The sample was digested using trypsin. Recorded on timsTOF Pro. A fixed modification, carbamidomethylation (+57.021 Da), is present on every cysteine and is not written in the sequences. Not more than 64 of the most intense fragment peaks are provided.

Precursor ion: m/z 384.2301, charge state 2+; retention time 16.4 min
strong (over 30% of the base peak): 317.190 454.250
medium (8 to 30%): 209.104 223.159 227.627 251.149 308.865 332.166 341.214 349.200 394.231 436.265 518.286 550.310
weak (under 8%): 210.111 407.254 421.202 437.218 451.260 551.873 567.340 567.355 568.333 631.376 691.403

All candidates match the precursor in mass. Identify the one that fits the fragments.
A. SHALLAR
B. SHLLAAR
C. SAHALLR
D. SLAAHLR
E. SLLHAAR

E: SLLHAAR. b and y ions matched in the spectrum: 0 for A, 2 for B, 0 for C, 1 for D and 5 for E.

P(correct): 0.95
Assigned peaks:
y4++ 227.627
int(LH) 251.149
y3+ 317.190
y4-NH3+ 437.218
b4+ 451.260
y4+ 454.250
y5-NH3+ 550.310
y5+ 567.340